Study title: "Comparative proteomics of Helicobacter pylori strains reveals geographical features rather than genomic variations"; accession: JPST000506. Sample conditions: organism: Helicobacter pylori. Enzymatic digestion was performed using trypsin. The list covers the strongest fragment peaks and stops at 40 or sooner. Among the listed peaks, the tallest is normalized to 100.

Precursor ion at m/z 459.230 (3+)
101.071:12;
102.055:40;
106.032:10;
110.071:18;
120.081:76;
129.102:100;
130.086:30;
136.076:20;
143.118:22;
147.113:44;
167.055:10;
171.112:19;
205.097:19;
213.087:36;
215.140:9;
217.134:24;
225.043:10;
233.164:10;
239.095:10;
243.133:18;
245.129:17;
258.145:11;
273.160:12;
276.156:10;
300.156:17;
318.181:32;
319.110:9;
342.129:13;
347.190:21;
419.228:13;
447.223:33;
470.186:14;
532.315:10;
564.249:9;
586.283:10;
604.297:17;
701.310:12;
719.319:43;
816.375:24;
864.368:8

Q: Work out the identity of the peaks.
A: 147.113 -> y1 +K; 276.156 -> y2 +E; 347.190 -> y3 +A; 604.297 -> y5 +EQ; 719.319 -> y6 +D; 816.375 -> y7 +P; 205.097 -> b2 +FG; 318.181 -> b3 +I; 447.223 -> b4 +E; 129.102 -> y1-H2O; 130.086 -> y1-NH3; 258.145 -> y2-H2O; 586.283 -> y5-H2O; 701.310 -> y6-H2O; 419.228 -> a4; 143.118 -> internal GI-CO; 171.112 -> internal GI; 213.087 -> internal PD; 215.140 -> internal IE-CO; 243.133 -> internal IE; 300.156 -> internal GIE; 342.129 -> internal PDE; 470.186 -> internal PDEQ; 101.071 -> Q immonium; 102.055 -> E immonium; 120.081 -> F immonium

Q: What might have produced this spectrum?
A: FGIEIPDEQAEK, 99%

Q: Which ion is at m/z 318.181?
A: m/z 318.181 corresponds to b3, i.e. the first 3 residues (FGI), charge 1+.